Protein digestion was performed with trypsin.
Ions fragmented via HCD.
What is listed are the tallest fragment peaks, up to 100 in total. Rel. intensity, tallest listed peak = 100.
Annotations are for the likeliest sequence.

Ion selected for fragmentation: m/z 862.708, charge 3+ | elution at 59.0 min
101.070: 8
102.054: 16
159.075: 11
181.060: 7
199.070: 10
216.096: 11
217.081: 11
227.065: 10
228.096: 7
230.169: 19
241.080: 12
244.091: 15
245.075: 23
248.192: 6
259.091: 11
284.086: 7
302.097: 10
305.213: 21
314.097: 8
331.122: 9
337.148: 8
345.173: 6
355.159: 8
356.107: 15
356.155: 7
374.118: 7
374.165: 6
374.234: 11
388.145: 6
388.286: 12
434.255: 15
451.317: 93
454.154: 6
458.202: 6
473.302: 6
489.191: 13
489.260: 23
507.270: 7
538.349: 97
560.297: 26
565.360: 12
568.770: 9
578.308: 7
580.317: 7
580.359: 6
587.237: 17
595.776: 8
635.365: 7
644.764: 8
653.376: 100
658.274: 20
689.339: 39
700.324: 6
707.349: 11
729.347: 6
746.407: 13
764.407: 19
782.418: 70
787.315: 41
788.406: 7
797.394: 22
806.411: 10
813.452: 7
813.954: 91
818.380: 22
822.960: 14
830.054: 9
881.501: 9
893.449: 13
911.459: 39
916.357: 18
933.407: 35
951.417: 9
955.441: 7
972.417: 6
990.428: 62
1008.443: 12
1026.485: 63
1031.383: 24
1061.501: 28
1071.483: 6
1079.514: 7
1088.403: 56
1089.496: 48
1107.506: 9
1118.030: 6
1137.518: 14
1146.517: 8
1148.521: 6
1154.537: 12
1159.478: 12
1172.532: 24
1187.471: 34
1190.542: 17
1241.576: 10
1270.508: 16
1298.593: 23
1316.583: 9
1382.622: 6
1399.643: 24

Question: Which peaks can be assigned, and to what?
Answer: 101.07 -> Imm-Q | 102.05 -> Imm-E | 159.08 -> internal-TG | 216.10 -> internal-SQ | 217.08 -> internal-ED-CO | 227.07 -> internal-ED-H2O | 241.08 -> internal-EE-H2O | 244.09 -> internal-QD | 245.08 -> internal-ED | 259.09 -> internal-EE | 284.09 -> internal-EDG-H2O | 302.10 -> internal-EDG | 305.21 -> whole tag | 331.12 -> internal-SQD | 345.17 -> internal-VTGS | 356.11 -> internal-EED-H2O | 374.12 -> internal-EED | 374.17 -> internal-TGSQ | 388.15 -> internal-GSQD | 451.32 -> y1 | 489.26 -> b2-H3PO4 | 538.35 -> y2 | 560.30 -> b3-H3PO4 | 568.77 -> y7-H2O++ | 587.24 -> b2 | 635.37 -> y3-H2O | 653.38 -> y3 | 658.27 -> b3 | 689.34 -> b4-H3PO4 | 700.32 -> y10++ | 764.41 -> y4-H2O | 782.42 -> y4 | 787.32 -> b4 | 818.38 -> b5-H3PO4 | 830.05 -> precursor-H3PO4+++ | 893.45 -> y5-H2O | 911.46 -> y5 | 916.36 -> b5 | 933.41 -> b6-H3PO4 | 990.43 -> b7-H3PO4 | 1026.49 -> y6 | 1031.38 -> b6 | 1088.40 -> b7 | 1089.50 -> b8-H3PO4 | 1137.52 -> y7-NH3 | 1154.54 -> y7 | 1159.48 -> a8 | 1187.47 -> b8 | 1190.54 -> b9-H3PO4 | 1241.58 -> y8 | 1270.51 -> b9-H2O | 1298.59 -> y9 | 1382.62 -> y10-NH3 | 1399.64 -> y10

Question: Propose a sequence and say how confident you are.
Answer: {"(tmtpro)-S(ph)DAEEDGVTGSQDEEDSK(tmtpro)": 0.99}

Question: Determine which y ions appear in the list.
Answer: y1, y2, y3, y4, y5, y6, y7, y8, y9 and y10.

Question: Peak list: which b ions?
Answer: b2, b3, b4, b5, b6, b7 and b8.